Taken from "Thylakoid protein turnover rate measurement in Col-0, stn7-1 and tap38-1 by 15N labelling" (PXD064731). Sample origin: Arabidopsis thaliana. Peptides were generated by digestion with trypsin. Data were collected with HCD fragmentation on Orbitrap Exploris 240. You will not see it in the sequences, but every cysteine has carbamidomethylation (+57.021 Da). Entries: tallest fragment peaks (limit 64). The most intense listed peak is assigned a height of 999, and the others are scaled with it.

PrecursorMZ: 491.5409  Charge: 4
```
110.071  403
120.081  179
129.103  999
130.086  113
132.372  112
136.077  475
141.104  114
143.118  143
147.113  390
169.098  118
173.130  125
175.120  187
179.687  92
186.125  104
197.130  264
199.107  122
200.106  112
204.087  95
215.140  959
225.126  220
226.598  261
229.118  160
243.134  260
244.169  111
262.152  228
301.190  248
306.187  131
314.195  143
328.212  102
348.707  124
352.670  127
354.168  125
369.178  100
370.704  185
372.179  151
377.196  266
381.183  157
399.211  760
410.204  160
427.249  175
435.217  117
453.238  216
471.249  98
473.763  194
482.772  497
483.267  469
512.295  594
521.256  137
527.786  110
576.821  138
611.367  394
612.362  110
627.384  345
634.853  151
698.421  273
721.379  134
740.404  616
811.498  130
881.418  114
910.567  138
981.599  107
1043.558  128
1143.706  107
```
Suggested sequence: KKGVDPAASQAVLAPTKPGK (prob. 99%)
PTMs: none
Formula: C87H151N25O26
Mass error: +4.2 ppm
Explained intensity: 31%
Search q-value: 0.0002
Observed mass: 1962.134 Da
What each peak is:
129.103,b2^2
130.086,y1-17
147.113,y1
186.125,y2-18
301.190,y3
314.195,y6^2
348.707,b7^2
369.178,GVDP internal
482.772,b10-18^2
512.295,b16^3
576.821,b12^2
612.362,y19^3
627.384,y6
698.421,y7
811.498,y8
910.567,y9
981.599,y10